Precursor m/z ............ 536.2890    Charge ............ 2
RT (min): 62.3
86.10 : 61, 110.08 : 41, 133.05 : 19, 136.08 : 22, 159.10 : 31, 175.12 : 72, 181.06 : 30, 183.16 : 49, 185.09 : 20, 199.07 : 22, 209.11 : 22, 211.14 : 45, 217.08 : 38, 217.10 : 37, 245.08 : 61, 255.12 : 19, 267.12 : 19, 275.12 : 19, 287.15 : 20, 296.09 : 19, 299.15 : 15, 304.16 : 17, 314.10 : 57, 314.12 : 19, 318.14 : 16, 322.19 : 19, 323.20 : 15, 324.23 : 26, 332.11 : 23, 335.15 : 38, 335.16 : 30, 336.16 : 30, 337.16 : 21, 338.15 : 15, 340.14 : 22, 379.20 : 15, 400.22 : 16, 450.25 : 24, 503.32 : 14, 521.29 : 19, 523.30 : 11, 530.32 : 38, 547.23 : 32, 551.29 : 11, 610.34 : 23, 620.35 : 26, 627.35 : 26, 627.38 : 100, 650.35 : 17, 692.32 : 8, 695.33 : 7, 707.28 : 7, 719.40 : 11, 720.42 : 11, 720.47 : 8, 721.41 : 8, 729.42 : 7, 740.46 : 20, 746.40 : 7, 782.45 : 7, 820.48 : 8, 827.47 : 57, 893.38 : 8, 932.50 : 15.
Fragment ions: y1 175.12, a2 217.08, b2 245.08, y2 304.16, b3-H2O 314.10, b3 332.11, y3-NH3 400.22, y4 530.32, y5-NH3 610.34, y5 627.38, y6 740.46, y7 827.47
First choice: DESLPLLER - 0.99
Mods: none
Formula: C46H78N12O17
Precursor error: +2.5 ppm
Matched intensity: 33%
Bonds covered: 6 of 8
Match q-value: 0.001
Neutral mass: 1070.563 Da
Order taken from the database: D1-E2
Probable second peptide in the scan: IAHQAVVVNVGASWC(+57.02)PDC(+57.02)R, charge 4, m/z 535.51; its peaks: b3 322.19, y2 335.15, b4 450.25, y4 547.23, b6 620.35

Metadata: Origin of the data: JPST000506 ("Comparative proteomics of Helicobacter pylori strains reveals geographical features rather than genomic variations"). Sample details: organism: Helicobacter pylori. Digest: trypsin.